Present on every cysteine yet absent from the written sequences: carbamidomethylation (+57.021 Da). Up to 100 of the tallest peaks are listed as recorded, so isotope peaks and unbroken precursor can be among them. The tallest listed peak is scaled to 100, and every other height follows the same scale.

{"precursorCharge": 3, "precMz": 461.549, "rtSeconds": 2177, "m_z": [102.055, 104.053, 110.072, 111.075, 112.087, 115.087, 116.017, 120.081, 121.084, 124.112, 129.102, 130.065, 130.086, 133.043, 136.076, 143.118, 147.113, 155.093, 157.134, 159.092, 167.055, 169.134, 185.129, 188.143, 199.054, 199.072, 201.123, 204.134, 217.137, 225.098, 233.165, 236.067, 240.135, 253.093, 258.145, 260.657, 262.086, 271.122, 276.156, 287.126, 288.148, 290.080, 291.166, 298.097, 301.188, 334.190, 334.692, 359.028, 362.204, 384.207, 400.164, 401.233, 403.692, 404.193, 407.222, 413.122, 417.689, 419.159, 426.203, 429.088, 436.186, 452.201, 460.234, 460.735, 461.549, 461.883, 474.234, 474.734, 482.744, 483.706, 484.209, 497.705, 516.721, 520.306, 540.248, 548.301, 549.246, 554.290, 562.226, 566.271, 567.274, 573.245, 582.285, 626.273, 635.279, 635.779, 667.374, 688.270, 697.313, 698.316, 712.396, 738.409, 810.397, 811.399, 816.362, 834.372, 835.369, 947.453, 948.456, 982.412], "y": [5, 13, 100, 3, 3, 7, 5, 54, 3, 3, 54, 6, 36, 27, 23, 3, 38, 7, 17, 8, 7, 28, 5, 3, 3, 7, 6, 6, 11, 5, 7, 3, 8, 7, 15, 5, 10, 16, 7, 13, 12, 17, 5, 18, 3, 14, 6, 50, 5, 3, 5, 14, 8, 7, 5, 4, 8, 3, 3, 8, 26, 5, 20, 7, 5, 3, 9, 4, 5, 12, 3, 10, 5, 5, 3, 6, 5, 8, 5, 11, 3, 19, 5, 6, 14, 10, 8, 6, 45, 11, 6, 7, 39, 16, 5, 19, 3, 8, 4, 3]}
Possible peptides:
1. LMRFFDHCEK	near certain, 99%
Chemical formula: C61H91N17O16S2; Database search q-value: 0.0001; Protein match: Multiple inositol polyphosphate phosphatase 1 (Minpp1, Q9Z2L6); Protein positions: 219-228; Organism: Mus musculus; Measured neutral mass: 1381.625 Da
Ions assigned: Imm-H 110.07 | Imm-F 120.08 | y1-H2O 129.10 | b6 810.40 | y1 147.11 | y1-NH3 130.09 | Imm-C(cam) 133.04 | y3 436.19 | y4 573.25 | int. HC 298.10 | int. CE 290.08 | b6 13C 811.40 | y2-H2O 258.15 | y9^2+ 635.28 | b3 401.23 | Imm-M 104.05 | y4^2+ 287.13 | int. MR 288.15 | a2 217.14 | int. RFFD 566.27 | int. CE-CO 262.09 | y9^2+ 13C 635.78 | b7^2+ 474.23 | b7 947.45 | int. DH 253.09 | y2 276.16 | y5 688.27 | b4 548.30 | y9-H2O^2+ 626.27 | parent^3+ 461.55 | int. FDH 400.16 | Imm-E 102.06 | int. DH-CO 225.10 | a4 520.31 | int. MRFF 582.29 | b7 13C 948.46 | int. DHC 413.12 | b7^2+ 13C 474.73 | y3-NH3 419.16 | b3-NH3 384.21 | Imm-F 13C 121.08 | Imm-H 13C 111.08 | y7 982.41 | parent^3+ 13C 461.88 | Imm-R-NH3 112.09 | int. RFFD 13C 567.27

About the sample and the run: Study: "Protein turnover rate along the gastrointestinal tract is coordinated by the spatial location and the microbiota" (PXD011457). The origin of the sample is Mus musculus. Conditions of this sample: fraction: SAX fraction pH 3. Proteins were proteolysed with trypsin. Fragmentation mode: HCD.